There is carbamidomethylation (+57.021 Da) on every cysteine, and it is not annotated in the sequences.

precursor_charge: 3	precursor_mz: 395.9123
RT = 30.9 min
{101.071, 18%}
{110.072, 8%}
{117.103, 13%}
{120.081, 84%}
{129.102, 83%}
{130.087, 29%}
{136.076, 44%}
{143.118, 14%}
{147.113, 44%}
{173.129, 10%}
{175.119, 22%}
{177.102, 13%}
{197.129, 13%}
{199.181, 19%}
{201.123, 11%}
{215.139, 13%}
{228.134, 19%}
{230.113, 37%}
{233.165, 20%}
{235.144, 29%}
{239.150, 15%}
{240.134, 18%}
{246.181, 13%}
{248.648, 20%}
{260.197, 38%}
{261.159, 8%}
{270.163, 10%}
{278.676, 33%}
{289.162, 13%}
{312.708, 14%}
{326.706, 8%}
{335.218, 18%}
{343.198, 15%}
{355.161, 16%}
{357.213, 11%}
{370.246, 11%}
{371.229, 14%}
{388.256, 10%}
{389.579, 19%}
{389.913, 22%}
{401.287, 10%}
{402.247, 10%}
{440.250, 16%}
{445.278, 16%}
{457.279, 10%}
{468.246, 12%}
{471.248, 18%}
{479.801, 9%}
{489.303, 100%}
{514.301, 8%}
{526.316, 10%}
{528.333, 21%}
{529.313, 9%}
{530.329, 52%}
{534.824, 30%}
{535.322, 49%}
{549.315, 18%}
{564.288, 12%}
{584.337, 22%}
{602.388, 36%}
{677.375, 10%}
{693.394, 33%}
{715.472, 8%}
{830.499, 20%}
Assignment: VQKDILTQLK
Posterior probability: 0.99
PTMs: none
Formula: C53H96N14O16
Bond coverage: 8 of 9
From protein: RecQ-like DNA helicase BLM (BLM, P54132)
Location: 837-846
Organism: Homo sapiens
Precursor neutral mass: 1184.715 Da
Order not fixed by the main ion series: V1-Q2
Matched peaks: 147.11 y1; 260.20 y2; 388.26 y3; 489.30 y4; 602.39 y5; 715.47 y6; 830.50 y7; 479.80 y8++; 228.13 b2; 584.34 b5; 129.10 y1-H2O; 130.09 y1-NH3; 370.25 y3-H2O; 371.23 y3-NH3; 534.82 y9-H2O++; 535.32 y9-NH3++; 389.91 prec-H2O+++; 343.20 internal-LTQ; 357.21 internal-KDI; 101.07 imm. Q

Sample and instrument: Biological source: Homo sapiens. Sample details: strain: HEK293T; medium: DMEM with 10% fetal calf serum and 2 mM glutamine; method: Q Exactive, HCD, label-free. Protein digestion was performed with trypsin. MS/MS fragmentation: HCD.